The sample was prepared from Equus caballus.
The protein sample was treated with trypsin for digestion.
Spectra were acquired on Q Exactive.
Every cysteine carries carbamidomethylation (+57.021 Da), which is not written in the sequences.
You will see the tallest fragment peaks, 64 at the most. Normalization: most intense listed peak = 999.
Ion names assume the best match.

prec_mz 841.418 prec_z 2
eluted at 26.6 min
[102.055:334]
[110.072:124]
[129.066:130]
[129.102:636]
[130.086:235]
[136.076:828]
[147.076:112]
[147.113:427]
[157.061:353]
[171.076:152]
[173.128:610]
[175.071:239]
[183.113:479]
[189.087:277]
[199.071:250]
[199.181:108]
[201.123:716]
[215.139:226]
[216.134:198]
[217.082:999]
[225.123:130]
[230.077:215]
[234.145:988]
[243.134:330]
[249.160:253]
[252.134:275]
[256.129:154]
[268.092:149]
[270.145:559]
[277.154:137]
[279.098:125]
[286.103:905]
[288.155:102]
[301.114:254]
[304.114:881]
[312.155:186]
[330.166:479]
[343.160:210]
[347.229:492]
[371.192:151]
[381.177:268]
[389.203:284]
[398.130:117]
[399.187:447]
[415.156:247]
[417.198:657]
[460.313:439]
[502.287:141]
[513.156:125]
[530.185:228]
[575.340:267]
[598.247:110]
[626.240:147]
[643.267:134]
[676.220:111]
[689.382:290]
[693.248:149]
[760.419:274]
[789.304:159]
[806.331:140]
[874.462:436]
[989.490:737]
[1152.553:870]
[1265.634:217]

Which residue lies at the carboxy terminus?
Lysine (K)

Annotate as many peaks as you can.
m/z 147.11: y1 +K
m/z 234.15: y2 +S
m/z 347.23: y3 +L
m/z 460.31: y4 +L
m/z 575.34: y5 +D
m/z 689.38: y6 +N
m/z 760.42: y7 +A
m/z 874.46: y8 +N
m/z 989.49: y9 +D
m/z 1152.55: y10 +Y
m/z 1265.63: y11 +L
m/z 201.12: b2 +IS
m/z 288.16: b3 +S
m/z 417.20: b4 +E
m/z 129.10: y1-H2O
m/z 130.09: y1-NH3
m/z 216.13: y2-H2O
m/z 183.11: b2-H2O
m/z 270.15: b3-H2O
m/z 399.19: b4-H2O
m/z 173.13: a2
m/z 389.20: a4
m/z 147.08: int SS-CO
m/z 157.06: int SS-H2O
m/z 175.07: int SS
m/z 189.09: int SE-CO
m/z 199.07: int SE-H2O
m/z 215.14: int EL-CO
m/z 217.08: int SE
m/z 225.12: int EL-H2O
m/z 230.08: int DN
m/z 243.13: int EL
m/z 249.16: int LY-CO
m/z 277.15: int LY
m/z 279.10: int YD
m/z 286.10: int SSE-H2O
m/z 301.11: int DNA
m/z 304.11: int SSE
m/z 312.16: int SEL-H2O
m/z 330.17: int SEL
m/z 343.16: int NDL
m/z 415.16: int DNAN
m/z 102.06: imm. E
m/z 136.08: imm. Y

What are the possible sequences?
{"ISSELYDNANDLLSK": "99%"}

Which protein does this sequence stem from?
Complement C8 alpha chain (C8A, A0A5F5PQS3), residues 228 to 242.

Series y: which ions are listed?
y1, y2, y3, y4, y5, y6, y7, y8, y9, y10 and y11.